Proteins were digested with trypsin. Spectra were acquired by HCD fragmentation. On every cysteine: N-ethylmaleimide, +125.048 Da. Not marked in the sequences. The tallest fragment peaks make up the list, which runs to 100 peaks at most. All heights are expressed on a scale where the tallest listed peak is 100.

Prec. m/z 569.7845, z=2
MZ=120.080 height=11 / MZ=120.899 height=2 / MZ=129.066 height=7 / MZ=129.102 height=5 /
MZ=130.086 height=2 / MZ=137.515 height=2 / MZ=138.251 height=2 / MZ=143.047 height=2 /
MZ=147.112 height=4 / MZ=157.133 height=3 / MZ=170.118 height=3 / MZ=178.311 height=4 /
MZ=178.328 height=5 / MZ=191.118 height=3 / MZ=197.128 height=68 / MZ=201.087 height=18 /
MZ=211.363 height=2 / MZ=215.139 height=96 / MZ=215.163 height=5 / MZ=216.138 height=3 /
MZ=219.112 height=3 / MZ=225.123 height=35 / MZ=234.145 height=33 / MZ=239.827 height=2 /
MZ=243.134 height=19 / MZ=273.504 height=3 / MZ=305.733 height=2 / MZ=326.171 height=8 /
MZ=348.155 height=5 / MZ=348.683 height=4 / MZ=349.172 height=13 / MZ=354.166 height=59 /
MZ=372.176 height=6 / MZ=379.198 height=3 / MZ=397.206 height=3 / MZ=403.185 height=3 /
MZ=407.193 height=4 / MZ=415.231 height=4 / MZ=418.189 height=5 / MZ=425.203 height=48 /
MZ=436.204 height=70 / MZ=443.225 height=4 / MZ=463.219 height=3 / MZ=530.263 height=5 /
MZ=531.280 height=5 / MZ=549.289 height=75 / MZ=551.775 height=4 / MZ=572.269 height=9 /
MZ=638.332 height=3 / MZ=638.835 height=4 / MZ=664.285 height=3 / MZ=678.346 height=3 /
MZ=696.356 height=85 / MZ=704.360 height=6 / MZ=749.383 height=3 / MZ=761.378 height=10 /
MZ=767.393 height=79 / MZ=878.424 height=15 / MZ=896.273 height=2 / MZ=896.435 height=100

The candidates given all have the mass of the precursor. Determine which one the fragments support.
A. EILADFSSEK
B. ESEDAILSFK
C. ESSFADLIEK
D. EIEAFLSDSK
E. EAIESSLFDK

Answer: D

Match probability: 99%
Peaks accounted for: 896.435 = y8, 215.139 = a2, 696.356 = y6, 767.393 = y7, 549.289 = y5, 436.204 = y4, 354.166 = b3-H2O, 425.203 = b4-H2O, 225.123 = b2-H2O, 234.145 = y2, 243.134 = b2, 201.087 = EA internal, 878.424 = y8-H2O, 349.172 = y3, 120.080 = imm F, 572.269 = b5-H2O, 372.176 = b3, 129.102 = y1-H2O, 531.280 = y5-H2O, 418.189 = y4-H2O, 348.155 = EAF internal, 147.112 = y1, 348.683 = y6^2, 191.118 = AF-CO internal, 678.346 = y6-H2O, 403.185 = LSDS internal, 463.219 = FLSD internal, 749.383 = y7-H2O, 219.112 = AF internal, 130.086 = y1-NH3